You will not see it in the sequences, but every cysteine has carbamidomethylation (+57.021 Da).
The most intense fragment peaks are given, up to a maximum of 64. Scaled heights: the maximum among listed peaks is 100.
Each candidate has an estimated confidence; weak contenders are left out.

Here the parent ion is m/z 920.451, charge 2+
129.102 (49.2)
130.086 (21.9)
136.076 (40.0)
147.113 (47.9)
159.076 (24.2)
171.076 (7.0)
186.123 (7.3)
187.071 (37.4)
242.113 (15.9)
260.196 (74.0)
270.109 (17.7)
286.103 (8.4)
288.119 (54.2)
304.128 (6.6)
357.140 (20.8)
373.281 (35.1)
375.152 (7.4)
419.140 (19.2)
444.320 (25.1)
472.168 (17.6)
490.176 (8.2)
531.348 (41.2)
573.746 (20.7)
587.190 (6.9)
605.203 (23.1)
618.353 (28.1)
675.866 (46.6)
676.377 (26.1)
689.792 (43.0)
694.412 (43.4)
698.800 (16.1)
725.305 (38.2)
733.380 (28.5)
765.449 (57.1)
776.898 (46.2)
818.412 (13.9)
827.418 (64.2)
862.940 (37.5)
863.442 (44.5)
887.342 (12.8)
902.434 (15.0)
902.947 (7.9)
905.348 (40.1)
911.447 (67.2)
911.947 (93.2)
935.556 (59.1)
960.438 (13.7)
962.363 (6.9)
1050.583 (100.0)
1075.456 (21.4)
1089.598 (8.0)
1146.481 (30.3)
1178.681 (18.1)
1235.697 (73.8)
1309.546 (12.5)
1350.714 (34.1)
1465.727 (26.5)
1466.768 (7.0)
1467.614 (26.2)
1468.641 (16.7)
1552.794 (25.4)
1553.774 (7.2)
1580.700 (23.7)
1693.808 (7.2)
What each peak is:
147.113: y1+ +K
260.196: y2+ +L
373.281: y3+ +L
444.320: y4+ +A
531.348: y5+ +S
694.412: y6+ +Y
765.449: y7+ +A
935.556: y9+ +GL
1050.583: y10+ +D
1178.681: y11+ +K
1235.697: y12+ +G
618.353: y12++
1350.714: y13+ +N(+0.98)
675.866: y13++
733.380: y14++ +D
1552.794: y15+ +S
776.898: y15++
827.418: y16++ +T
862.940: y17++ +A
187.071: b2+ +DA
288.119: b3+ +T
375.152: b4+ +S
490.176: b5+ +D
605.203: b6+ +N(+0.98)
905.348: b9+ +GKD
962.363: b10+ +G
1075.456: b11+ +L
1146.481: b12+ +A
573.746: b12++
1309.546: b13+ +Y
698.800: b14++ +S
1467.614: b15+ +A
1580.700: b16+ +L
1693.808: b17+ +L
129.102: y1-H2O+
130.086: y1-NH3+
818.412: y16-H2O++
270.109: b3-H2O+
357.140: b4-H2O+
472.168: b5-H2O+
587.190: b6-H2O+
887.342: b9-H2O+
689.792: b14-H2O++
725.305: b15-H2O++
159.076: a2+
911.447: prec-H2O++
911.947: prec-NH3++
186.123: int. GK
419.140: int. TSDN(+0.98)
136.076: Imm-Y
863.442: y17++ isotope
Matches:
1) DATSDN(+0.98)GKDGLAYSALLK - 99%
Intensity explained: 91%
From protein: Fizzy-related protein homolog (FZR1, Q9UM11)
Protein's organism: Homo sapiens
Observed mass: 1838.887 Da
Stretches of unproven order: none

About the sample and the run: The origin of the sample is Homo sapiens. Digestion: trypsin. Fragmentation by HCD.